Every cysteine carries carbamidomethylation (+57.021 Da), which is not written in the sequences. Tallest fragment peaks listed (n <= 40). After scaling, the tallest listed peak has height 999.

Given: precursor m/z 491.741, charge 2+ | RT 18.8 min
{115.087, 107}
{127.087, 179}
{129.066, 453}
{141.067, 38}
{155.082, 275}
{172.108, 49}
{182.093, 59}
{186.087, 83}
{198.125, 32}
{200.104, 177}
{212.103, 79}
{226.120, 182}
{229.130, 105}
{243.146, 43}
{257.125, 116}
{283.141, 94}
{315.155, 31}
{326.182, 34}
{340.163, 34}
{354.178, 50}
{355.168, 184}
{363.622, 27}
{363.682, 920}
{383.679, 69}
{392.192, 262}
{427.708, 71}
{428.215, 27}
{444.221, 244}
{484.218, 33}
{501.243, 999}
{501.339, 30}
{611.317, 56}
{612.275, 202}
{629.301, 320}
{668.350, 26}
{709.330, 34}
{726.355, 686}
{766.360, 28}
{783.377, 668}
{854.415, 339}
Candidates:
#1 GAAGPQGPRGD 99%
Mods: none; Chemical formula: C39H63N15O15; Explained intensity: 94%; Cleavages seen: 6 of 10; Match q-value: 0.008; Protein: Collagen alpha-1(I) chain isoform X1 (COL1A1, A0A6J0TM70); Taxon: Pogona vitticeps; Observed mass: 981.467 Da; Cleavage: one end was not made by the enzyme
Fragment annotation: {"y5": 501.243, "y7^2": 363.682, "y7": 726.355, "y8": 783.377, "b2": 129.066, "y9": 854.415, "y6": 629.301, "GP internal": 155.082, "y8^2": 392.192, "y4": 444.221, "y6-17": 612.275, "y7-17^2": 355.168, "PQ internal": 226.120, "GP-28 internal": 127.087, "b3": 200.104, "b4": 257.125, "a4": 229.130, "GPQ internal": 283.141, "QG internal": 186.087, "y9^2": 427.708, "y8-17^2": 383.679, "b3-18": 182.093, "b5": 354.178, "a3": 172.108, "y7-17": 709.330, "a5": 326.182, "GPQG internal": 340.163, "y5-17": 484.218, "PQ-28 internal": 198.125, "y6^2": 315.155}

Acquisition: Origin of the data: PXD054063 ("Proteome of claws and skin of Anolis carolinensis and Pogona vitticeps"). The study covers Anolis carolinensis and Pogona vitticeps. The sample: material: back skin. Digestion: trypsin. Data were collected with HCD fragmentation on Orbitrap Exploris 480.